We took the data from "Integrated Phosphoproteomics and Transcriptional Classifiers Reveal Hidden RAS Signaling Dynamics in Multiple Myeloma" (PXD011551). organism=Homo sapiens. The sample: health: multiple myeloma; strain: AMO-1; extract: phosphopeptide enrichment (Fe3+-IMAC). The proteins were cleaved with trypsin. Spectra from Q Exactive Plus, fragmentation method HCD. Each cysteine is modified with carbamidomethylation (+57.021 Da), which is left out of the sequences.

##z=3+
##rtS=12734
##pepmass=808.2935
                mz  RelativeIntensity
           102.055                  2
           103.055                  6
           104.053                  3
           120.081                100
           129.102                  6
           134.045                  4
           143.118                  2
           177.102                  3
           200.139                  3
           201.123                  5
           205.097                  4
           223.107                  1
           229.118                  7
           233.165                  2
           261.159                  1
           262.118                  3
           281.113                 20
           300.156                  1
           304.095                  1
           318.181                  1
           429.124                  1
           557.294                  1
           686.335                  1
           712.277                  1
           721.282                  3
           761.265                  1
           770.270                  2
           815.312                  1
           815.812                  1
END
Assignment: VEAKEES[+79.9663]EES[+79.9663]DEDMGFGLFD, probability 0.90
Elemental formula: C95H141N21O47P2S; Calculated mass: 2421.8485 Da; Mass error: +4.2 ppm; Bonds covered: 6 of 19; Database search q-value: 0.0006; Measured neutral mass: 2421.859 Da; Order not shown by the fragments: V1-E2, K4-E5, S7-L18
Marked peaks: 102.055 Imm-E, 104.053 Imm-M, 120.081 Imm-F, 134.045 y1+, 177.102 int GF-CO, 200.139 int AK, 201.123 a2+, 205.097 int GF, 229.118 b2+, 233.165 int LF-CO, 261.159 int LF, 262.118 int GFG, 281.113 y2+, 300.156 b3+, 304.095 int DMG, 318.181 int FGL, 557.294 b5+, 686.335 b6+, 770.270 b13-H3PO4++